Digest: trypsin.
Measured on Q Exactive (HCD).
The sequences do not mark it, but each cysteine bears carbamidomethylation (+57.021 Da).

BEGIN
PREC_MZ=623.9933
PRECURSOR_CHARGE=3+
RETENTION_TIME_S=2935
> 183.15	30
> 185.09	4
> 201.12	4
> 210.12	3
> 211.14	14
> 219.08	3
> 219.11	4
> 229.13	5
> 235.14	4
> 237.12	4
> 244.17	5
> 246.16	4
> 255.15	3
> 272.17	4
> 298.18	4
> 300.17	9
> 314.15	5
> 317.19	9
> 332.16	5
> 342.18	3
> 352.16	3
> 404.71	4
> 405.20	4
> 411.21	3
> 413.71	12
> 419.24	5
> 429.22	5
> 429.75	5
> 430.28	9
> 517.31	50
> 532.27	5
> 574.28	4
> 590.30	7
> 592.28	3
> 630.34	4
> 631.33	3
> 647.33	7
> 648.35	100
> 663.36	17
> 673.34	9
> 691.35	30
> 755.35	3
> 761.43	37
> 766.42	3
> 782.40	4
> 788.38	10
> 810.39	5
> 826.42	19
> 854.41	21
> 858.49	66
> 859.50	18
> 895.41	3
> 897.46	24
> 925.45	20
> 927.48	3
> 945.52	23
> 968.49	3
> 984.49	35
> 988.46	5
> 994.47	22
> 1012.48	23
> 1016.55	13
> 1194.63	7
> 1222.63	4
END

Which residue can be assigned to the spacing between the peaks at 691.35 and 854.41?
Subtraction gives 163.06, which matches the residue mass of tyrosine (Y) (163.06).

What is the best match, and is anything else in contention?
#1 VYRGNTYASPIMSIAAR - very high, 99%

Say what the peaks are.
246.16 = y2; 317.19 = y3; 430.28 = y4; 517.31 = y5; 648.35 = y6; 761.43 = y7; 858.49 = y8; 429.75 = y8^2; 945.52 = y9; 1016.55 = y10; 419.24 = b3; 210.12 = b3^2; 590.30 = b5; 691.35 = b6; 854.41 = b7; 925.45 = b8; 1012.48 = b9; 1222.63 = b11; 229.13 = y2-17; 300.17 = y3-17; 630.34 = y6-18; 631.33 = y6-17; 673.34 = b6-18; 994.47 = b9-18; 235.14 = a2; 663.36 = a6; 826.42 = a7; 897.46 = a8; 984.49 = a9; 1194.63 = a11; 183.15 = int PI-28; 185.09 = int SP; 201.12 = int SI; 211.14 = int PI; 219.08 = int MS; 298.18 = int SPI; 342.18 = int PIM; 429.22 = int RGNT